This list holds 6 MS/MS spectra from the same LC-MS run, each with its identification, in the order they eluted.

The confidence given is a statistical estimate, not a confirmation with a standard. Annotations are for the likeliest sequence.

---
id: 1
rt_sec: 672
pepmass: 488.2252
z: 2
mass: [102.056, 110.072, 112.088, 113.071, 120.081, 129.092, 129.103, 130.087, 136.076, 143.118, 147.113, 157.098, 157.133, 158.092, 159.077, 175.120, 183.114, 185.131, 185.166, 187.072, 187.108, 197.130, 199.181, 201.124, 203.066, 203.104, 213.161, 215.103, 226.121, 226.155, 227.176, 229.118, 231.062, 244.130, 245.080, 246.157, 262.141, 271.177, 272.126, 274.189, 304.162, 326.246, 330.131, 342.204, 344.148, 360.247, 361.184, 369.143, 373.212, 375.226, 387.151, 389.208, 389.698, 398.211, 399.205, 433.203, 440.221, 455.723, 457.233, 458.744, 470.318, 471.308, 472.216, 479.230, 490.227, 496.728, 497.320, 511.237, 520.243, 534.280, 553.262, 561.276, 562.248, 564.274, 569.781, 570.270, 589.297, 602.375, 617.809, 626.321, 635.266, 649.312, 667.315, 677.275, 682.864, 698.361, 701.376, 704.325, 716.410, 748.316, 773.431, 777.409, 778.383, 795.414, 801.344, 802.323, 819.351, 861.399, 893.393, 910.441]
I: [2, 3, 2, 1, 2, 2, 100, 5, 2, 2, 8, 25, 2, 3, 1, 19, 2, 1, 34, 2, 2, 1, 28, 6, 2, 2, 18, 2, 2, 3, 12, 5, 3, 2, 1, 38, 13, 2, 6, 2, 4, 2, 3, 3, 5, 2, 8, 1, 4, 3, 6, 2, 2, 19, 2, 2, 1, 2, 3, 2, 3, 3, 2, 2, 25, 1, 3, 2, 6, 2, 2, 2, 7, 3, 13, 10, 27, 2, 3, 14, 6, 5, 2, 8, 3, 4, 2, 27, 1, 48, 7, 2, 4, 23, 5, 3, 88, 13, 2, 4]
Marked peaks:
* 102.056 = imm(E)
* 112.088 = imm(R-NH3)
* 129.103 = a2
* 157.098 = b2
* 158.092 = y1-NH3
* 159.077 = DA-CO internal
* 175.120 = y1
* 187.072 = DA internal
* 187.108 = VD-CO internal
* 201.124 = VE-CO internal
* 203.066 = DD-CO internal
* 215.103 = VD internal
* 229.118 = VE internal
* 231.062 = DD internal
* 244.130 = a3
* 245.080 = ED internal
* 246.157 = y2
* 272.126 = b3
* 330.131 = VDD internal
* 344.148 = y6-NH3^2+
* 361.184 = y3
* 369.143 = b4-H2O
* 387.151 = b4
* 472.216 = y4-H2O
* 490.227 = y4
* 589.297 = y5
* 704.325 = y6
* 801.344 = y7-H2O
* 802.323 = y7-NH3
* 819.351 = y7
Candidate: GVDDVEDAR
Certainty: 99%
Likely interfering peptide: VLIVEDPKGNHDK, 3+, precursor 488.60. Ions: y1 147.113, b2 213.161, y2 262.141, b3 326.246, y5 570.270, y6 698.361, y7 795.414, y8 910.441

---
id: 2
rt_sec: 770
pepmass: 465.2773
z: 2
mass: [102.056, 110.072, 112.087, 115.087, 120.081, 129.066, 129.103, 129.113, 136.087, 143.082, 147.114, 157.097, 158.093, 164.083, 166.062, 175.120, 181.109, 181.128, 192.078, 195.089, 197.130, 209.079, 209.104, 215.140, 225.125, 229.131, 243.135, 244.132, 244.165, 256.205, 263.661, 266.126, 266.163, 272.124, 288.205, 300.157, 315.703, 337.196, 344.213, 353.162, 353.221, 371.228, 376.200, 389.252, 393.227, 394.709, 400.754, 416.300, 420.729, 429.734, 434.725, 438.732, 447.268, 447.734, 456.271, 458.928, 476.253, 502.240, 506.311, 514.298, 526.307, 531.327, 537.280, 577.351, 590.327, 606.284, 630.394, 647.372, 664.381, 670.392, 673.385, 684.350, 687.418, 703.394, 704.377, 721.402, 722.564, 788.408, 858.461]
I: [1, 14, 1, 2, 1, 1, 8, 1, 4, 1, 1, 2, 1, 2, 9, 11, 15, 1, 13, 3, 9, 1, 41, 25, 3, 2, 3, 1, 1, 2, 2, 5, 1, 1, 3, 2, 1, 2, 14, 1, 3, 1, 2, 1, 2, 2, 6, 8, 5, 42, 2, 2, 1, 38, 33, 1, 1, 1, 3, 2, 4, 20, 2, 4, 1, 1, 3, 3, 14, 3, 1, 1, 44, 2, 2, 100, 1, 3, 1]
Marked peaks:
* 102.056 = a1
* 112.087 = imm(R-NH3)
* 129.113 = imm(R)
* 158.093 = y1-NH3
* 175.120 = y1
* 215.140 = a2
* 225.125 = b2-H2O
* 243.135 = b2
* 272.124 = GVD internal
* 288.205 = y2
* 300.157 = b3
* 315.703 = y5^2+
* 344.213 = y6^2+
* 400.754 = y7^2+
* 416.300 = y3
* 456.271 = p-H2O^2+
* 514.298 = y4-NH3
* 531.327 = y4
* 630.394 = y5
* 670.392 = y6-NH3
* 687.418 = y6
Candidate: EIGVDKIR
Certainty: 99%
Likely interfering peptide: AHGSALFAR, 2+, precursor 465.25. Ions: b2 209.104, b3 266.126, y3 393.227, y4 506.311, b6 537.280, y5 577.351, y6 664.381, b7 684.350, y7 721.402, y8 858.461

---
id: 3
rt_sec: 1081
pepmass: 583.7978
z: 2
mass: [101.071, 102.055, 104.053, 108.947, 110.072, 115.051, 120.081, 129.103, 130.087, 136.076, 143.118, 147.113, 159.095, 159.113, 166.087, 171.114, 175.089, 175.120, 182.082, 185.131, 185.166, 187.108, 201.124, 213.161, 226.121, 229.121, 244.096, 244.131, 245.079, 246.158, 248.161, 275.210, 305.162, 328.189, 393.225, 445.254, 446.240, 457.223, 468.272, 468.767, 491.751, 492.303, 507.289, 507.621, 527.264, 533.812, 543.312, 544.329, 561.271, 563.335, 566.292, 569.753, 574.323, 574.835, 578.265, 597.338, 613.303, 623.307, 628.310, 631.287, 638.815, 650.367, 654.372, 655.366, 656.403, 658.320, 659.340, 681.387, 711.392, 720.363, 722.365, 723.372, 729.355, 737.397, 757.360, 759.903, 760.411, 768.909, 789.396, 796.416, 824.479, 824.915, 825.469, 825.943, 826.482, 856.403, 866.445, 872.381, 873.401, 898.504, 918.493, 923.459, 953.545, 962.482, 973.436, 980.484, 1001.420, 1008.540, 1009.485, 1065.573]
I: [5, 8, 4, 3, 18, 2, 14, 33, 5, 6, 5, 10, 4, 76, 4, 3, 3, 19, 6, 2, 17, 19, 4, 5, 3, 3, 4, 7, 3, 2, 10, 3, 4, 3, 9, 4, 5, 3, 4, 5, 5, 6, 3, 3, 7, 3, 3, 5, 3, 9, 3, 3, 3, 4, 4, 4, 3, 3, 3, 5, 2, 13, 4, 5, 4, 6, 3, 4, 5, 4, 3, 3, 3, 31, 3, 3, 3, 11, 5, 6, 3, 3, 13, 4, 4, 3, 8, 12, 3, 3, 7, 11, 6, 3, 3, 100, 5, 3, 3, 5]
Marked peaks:
* 102.055 = imm(E)
* 115.051 = GG internal
* 120.081 = imm(F)
* 143.118 = AV-CO internal
* 159.113 = a2
* 171.114 = AV internal
* 175.120 = y1
* 187.108 = b2
* 226.121 = b3-H2O
* 244.096 = GGE internal
* 244.131 = b3
* 246.158 = y2
* 393.225 = y3
* 492.303 = y4
* 563.335 = y5
* 650.367 = y6
* 720.363 = y7-NH3
* 737.397 = y7
* 866.445 = y8
* 923.459 = y9
* 962.482 = y10-H2O
* 980.484 = y10
Candidate: SVGGESSAVFAR
Certainty: 99%

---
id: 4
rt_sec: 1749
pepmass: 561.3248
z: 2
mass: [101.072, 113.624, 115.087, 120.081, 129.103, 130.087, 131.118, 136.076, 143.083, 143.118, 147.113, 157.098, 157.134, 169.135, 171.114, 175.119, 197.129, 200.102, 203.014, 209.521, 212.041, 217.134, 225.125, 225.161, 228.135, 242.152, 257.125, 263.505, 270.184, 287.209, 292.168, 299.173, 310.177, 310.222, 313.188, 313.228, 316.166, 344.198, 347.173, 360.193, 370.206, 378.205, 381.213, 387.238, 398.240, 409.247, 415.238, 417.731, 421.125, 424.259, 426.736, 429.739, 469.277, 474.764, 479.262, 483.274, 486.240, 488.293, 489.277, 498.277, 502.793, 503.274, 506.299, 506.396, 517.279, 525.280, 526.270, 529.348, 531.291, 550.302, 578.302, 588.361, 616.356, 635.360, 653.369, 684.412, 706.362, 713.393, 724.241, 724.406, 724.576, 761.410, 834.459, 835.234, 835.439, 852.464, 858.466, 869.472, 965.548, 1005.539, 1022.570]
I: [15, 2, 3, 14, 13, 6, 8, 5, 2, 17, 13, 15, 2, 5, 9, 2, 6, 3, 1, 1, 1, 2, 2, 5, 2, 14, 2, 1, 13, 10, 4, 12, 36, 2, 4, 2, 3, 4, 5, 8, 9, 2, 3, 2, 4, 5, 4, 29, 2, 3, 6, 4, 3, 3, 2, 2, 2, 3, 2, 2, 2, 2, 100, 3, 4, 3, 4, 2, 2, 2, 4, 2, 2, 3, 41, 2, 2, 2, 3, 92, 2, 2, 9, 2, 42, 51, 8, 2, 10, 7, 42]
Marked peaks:
* 101.072 = imm(Q)
* 120.081 = imm(F)
* 129.103 = a2
* 130.087 = y1-NH3
* 136.076 = imm(Y)
* 143.118 = GL-CO internal
* 147.113 = y1
* 157.098 = b2
* 169.135 = PV-CO internal
* 171.114 = GL internal
* 197.129 = PV internal
* 200.102 = QA internal
* 242.152 = LQ internal
* 270.184 = b3
* 292.168 = y2-H2O
* 299.173 = GLQ internal
* 310.177 = y2
* 313.188 = LQA internal
* 316.166 = AFP internal
* 344.198 = FPV internal
* 347.173 = QAF internal
* 360.193 = PVY internal
* 381.213 = b4-NH3
* 398.240 = b4
* 409.247 = y3
* 415.238 = AFPV internal
* 426.736 = y7^2+
* 469.277 = b5
* 474.764 = y8-NH3^2+
* 483.274 = y8^2+
* 489.277 = y4-NH3
* 503.274 = y9-NH3^2+
* 506.299 = y4
* 653.369 = y5
* 724.406 = y6
* 835.439 = y7-NH3
* 852.464 = y7
* 965.548 = y8
* 1005.539 = y9-NH3
* 1022.570 = y9
Candidate: VGLQAFPVYK
Certainty: 99%

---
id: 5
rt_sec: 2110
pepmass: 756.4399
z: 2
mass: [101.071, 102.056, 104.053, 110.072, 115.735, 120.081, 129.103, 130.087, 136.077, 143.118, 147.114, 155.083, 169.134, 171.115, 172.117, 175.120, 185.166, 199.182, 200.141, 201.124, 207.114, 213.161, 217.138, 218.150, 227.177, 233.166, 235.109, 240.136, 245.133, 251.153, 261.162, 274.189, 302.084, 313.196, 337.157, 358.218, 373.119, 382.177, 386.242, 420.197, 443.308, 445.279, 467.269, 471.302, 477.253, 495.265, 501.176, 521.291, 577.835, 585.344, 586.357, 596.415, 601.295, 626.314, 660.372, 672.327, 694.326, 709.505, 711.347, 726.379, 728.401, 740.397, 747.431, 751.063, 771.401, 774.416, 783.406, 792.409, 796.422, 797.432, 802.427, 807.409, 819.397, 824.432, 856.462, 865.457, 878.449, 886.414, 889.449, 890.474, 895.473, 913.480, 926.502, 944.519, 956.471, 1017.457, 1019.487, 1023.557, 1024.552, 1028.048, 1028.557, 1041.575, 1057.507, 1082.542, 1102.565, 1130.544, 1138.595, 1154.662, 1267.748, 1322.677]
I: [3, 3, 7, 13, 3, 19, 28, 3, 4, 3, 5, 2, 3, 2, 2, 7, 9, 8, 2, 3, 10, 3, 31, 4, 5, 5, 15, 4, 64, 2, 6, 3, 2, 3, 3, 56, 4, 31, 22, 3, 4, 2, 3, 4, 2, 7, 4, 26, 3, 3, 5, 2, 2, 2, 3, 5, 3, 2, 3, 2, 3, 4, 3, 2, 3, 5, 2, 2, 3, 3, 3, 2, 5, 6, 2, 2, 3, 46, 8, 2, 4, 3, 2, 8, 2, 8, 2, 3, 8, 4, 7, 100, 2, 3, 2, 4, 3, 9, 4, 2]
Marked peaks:
* 101.071 = imm(Q)
* 104.053 = imm(M)
* 129.103 = y1-H2O
* 130.087 = y1-NH3
* 143.118 = GL-CO internal
* 147.114 = y1
* 155.083 = PG internal
* 171.115 = GL internal
* 199.182 = II-CO internal
* 201.124 = y2-NH3
* 217.138 = a2
* 218.150 = y2
* 227.177 = II internal
* 245.133 = b2
* 358.218 = b3
* 443.308 = a4
* 445.279 = y4
* 471.302 = b4
* 521.291 = y10^2+
* 577.835 = y11^2+
* 660.372 = y6
* 747.431 = p-H2O^2+
* 774.416 = y7
* 926.502 = y9-H2O
* 944.519 = y9
* 1023.557 = y10-H2O
* 1024.552 = y10-NH3
* 1041.575 = y10
* 1154.662 = y11
* 1267.748 = y12
Candidate: MIIIPGLNSQNLAK
Certainty: 99%
Likely interfering peptide: KAAVILISDGEANVGMDPVTAAK, 3+, precursor 757.41. Ions: b2 200.141, y6 586.357, b6 596.415, b7 709.505, y9 889.449, y11 1102.565

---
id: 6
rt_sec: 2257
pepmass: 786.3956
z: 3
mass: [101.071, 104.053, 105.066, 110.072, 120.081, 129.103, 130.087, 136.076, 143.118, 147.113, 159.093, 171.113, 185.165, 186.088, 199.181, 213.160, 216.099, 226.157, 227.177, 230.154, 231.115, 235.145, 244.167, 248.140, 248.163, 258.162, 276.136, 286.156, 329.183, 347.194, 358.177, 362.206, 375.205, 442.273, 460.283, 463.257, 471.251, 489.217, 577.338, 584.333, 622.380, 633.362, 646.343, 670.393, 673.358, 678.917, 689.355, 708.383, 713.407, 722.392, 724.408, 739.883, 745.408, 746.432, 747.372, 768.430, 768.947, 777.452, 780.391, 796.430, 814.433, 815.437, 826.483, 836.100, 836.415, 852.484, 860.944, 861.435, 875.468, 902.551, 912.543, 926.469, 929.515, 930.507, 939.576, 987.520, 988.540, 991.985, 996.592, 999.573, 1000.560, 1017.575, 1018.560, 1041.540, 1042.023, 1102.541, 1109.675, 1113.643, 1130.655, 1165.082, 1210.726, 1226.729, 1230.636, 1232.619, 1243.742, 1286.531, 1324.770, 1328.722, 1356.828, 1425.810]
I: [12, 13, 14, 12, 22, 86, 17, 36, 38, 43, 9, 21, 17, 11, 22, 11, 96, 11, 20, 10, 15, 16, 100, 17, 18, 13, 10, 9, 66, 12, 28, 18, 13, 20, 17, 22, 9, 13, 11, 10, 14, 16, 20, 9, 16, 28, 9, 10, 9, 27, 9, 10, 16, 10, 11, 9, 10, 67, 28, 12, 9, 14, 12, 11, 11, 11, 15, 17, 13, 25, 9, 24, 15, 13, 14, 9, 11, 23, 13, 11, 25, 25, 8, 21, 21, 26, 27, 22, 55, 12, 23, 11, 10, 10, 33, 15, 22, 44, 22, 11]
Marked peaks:
* 101.071 = a1
* 104.053 = imm(M)
* 120.081 = imm(F)
* 129.103 = y1-H2O
* 130.087 = y1-NH3
* 147.113 = y1
* 248.140 = a2
* 276.136 = b2
* 329.183 = y3-H2O
* 347.194 = y3
* 358.177 = b3-NH3
* 375.205 = b3
* 442.273 = y4-H2O
* 460.283 = y4
* 489.217 = b4-NH3
* 646.343 = y6
* 689.355 = y12^2+
* 739.883 = y13^2+
* 745.408 = y7
* 780.391 = p-H2O^3+
* 796.430 = y14^2+
* 860.944 = y15^2+
* 926.469 = y16^2+
* 987.520 = y9
* 991.985 = y17^2+
* 1102.541 = y10
* 1230.636 = y11
Candidate: QFVMMELTFKDNQVADLAEK
Certainty: 99%

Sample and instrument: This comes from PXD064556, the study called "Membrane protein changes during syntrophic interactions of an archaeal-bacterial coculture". The study's record names Nitratidesulfovibrio vulgaris str. Hildenborough and Methanococcus maripaludis S2. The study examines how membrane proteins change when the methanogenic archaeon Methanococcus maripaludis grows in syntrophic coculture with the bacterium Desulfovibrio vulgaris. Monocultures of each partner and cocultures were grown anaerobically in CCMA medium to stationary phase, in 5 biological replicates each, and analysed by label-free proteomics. Stationary-phase cells pelleted, washed, sonicated in Tris; 100 µg protein reduced, alkylated and trypsin-digested by protein aggregation capture; peptides analysed by EASY nanoLC1000 with Orbitrap Exploris 480 MS/MS, label-free. Sample conditions: material: whole cells; medium: CCMA medium, anaerobic, 37 °C; time: stationary phase. Protein cleavage by trypsin. Acquisition details: instrument Orbitrap Exploris 480, fragmentation HCD.